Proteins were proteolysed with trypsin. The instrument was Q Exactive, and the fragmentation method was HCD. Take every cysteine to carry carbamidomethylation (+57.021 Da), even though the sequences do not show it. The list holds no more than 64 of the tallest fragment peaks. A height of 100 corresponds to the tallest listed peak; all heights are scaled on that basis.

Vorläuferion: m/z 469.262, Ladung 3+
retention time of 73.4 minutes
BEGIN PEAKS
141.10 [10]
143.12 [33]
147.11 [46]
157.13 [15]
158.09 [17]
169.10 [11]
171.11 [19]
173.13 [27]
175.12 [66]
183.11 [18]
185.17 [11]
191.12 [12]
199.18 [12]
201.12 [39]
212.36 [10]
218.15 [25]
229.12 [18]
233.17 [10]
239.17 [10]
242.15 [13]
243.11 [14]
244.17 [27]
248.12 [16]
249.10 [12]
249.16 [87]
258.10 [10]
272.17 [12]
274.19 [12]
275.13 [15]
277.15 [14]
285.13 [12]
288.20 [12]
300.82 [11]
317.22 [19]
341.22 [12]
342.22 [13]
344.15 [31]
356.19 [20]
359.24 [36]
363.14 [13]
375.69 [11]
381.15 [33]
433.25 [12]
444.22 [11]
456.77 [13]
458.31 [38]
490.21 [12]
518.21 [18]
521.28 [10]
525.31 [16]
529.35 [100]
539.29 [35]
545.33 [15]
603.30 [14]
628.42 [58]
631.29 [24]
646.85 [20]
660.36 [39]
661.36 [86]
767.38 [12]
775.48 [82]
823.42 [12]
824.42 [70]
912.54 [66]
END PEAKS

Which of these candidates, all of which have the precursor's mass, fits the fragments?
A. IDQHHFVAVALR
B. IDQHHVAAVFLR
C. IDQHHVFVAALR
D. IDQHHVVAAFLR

A, namely IDQHHFVAVALR. Matched b and y ion counts: 13 for A, 9 for B, 11 for C and 9 for D.

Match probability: 99%
Fragment assignments:
- 158.09: y1-NH3
- 175.12: y1
- 201.12: a2
- 229.12: b2
- 242.15: internal AVA
- 288.20: y2
- 341.22: internal VAVA
- 342.22: y3-NH3
- 359.24: y3
- 381.15: internal DQH
- 456.77: y8²⁺
- 458.31: y4
- 518.21: internal DQHH
- 525.31: y9²⁺
- 529.35: y5
- 603.30: a5
- 628.42: y6
- 631.29: b5
- 646.85: y11²⁺
- 775.48: y7
- 912.54: y8
Apparently also in the isolation window: LYDIDVAK (2+), giving y1 147.11, y2 218.15, b2 277.15, y3 317.22, y5 545.33, y6 660.36, y7 823.42